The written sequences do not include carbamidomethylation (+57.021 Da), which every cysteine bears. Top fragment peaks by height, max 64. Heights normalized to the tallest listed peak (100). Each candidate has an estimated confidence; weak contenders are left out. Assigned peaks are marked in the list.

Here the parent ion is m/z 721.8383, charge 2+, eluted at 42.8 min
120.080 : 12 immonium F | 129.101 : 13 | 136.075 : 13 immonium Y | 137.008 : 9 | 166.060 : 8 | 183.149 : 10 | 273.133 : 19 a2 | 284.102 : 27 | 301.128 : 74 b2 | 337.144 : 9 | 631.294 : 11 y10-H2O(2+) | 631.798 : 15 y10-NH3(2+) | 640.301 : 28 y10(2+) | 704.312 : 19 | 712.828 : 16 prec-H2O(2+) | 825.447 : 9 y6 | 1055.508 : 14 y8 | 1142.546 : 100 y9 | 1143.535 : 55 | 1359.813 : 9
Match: YHSDDYINFLR
Reliability: 90%
Mods: none | Calculated monoisotopic mass: 1441.6626 Da | Matched intensity: 66% | Bond coverage: 4 of 10 | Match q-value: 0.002 | Observed mass: 1441.662 Da | Order taken from the database: Y6-R11

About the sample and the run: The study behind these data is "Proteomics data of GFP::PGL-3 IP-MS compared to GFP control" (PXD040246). Source species: Caenorhabditis elegans. Sample conditions: material: embryos; treatment: heat stress (26 °C); extract: GFP-Trap immunoprecipitation. Protease for the digest: trypsin. Instrument used: Orbitrap Exploris 480. Fragmentation used: HCD.